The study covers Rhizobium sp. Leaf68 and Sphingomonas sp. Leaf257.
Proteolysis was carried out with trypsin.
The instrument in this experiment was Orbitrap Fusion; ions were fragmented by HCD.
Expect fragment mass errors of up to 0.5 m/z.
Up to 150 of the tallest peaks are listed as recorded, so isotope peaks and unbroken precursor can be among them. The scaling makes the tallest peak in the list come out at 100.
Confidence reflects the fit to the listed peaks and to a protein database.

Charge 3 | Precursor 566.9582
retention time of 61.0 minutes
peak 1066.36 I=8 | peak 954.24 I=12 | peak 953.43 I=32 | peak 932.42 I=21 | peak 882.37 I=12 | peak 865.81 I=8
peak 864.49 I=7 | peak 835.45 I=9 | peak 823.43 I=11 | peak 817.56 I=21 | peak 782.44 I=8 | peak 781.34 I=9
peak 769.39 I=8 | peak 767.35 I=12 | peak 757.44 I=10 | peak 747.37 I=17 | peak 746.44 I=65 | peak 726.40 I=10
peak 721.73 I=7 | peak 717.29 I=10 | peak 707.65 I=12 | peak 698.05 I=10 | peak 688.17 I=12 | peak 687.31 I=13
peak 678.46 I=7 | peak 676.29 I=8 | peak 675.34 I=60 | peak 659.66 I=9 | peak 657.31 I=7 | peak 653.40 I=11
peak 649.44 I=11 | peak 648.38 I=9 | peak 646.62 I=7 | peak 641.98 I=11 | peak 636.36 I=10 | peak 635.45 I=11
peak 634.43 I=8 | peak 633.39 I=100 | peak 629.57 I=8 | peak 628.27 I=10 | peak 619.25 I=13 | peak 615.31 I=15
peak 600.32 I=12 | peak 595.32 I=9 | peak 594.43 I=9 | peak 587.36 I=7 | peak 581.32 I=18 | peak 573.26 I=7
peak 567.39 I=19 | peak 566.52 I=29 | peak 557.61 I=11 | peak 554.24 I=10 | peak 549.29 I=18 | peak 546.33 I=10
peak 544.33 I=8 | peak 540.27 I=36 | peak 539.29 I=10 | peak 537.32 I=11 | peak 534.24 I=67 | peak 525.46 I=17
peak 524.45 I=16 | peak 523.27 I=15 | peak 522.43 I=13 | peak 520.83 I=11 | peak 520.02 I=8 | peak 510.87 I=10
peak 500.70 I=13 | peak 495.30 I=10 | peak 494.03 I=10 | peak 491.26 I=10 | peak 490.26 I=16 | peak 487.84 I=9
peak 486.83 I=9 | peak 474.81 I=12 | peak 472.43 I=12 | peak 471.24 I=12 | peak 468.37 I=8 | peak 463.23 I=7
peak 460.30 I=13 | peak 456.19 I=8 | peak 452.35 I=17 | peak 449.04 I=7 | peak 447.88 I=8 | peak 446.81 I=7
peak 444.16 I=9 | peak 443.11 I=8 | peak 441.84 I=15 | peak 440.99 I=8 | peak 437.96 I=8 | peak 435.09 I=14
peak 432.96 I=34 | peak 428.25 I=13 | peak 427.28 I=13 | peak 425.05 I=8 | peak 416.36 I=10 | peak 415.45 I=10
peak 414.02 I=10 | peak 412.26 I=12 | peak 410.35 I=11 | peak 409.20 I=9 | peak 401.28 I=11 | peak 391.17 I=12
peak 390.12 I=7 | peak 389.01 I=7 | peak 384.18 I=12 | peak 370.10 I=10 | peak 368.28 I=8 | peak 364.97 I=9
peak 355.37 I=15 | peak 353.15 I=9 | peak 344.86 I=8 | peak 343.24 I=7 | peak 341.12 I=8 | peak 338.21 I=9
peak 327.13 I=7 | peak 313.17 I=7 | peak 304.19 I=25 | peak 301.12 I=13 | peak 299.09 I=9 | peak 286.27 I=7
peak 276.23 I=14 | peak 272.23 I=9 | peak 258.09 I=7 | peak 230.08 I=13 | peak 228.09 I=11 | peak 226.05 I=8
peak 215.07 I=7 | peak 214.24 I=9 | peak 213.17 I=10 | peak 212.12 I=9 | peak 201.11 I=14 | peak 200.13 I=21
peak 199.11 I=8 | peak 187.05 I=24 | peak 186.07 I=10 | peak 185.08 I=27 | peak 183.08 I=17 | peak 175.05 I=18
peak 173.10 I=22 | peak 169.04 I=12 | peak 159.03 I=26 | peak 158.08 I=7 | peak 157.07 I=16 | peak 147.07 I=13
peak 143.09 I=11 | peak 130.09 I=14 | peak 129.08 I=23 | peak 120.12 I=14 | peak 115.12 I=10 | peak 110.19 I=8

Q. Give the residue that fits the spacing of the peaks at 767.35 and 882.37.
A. A residue mass of 115.03, that of aspartate (D), matches the observed gap of 115.02.

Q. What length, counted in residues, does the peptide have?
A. Residue count: 16.

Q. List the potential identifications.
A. QVAQLLNDAAGQVDEK [high, 98%]

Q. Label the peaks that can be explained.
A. [(746.44, "y7"), (675.34, "y6"), (540.27, "b5"), (432.96, "b8-H2O++"), (953.43, "b9"), (932.42, "y9"), (200.13, "a2"), (747.37, "y7 iso1"), (490.26, "y4"), (441.84, "b8++"), (276.23, "y2"), (427.28, "b4"), (147.07, "y1"), (767.35, "b7"), (954.24, "b9 iso1"), (391.17, "y3"), (882.37, "b8"), (653.40, "b6"), (228.09, "b2"), (299.09, "b3"), (409.20, "y8++ or b4-H2O"), (676.29, "y6 iso1"), (258.09, "y2-H2O"), (864.49, "b8-H2O"), (657.31, "y6-H2O")]